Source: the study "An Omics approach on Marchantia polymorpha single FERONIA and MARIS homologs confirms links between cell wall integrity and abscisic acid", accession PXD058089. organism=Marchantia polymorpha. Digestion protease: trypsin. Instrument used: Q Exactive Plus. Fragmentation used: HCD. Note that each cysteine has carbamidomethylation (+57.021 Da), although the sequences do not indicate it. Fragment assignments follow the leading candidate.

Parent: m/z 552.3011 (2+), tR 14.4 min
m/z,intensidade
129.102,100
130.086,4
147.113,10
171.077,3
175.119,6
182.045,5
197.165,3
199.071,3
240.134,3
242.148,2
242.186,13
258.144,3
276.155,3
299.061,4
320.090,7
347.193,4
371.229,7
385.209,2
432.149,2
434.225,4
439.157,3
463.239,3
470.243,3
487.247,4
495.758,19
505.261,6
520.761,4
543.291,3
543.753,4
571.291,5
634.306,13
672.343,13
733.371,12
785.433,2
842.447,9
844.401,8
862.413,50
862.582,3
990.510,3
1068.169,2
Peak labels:
129.10 → y1-H2O
862.41 → y8
495.76 → y9++
242.19 → b2
634.31 → y6
733.37 → y7
147.11 → y1
844.40 → y8-H2O
371.23 → b3
505.26 → y5
434.23 → y4
130.09 → y1-NH3
347.19 → y3
487.25 → y5-H2O
543.29 → precursor-H2O++
470.24 → b9-H2O++
276.16 → y2
990.51 → y9
258.14 → y2-H2O
Top hit: LKEVEASAEK - near certain
Mods: none | Formula: C47H82N12O18 | Precursor error: +0.6 ppm | Matched intensity: 75% | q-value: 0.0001 | Precursor neutral mass: 1102.588 Da | Residues the ladder does not order: none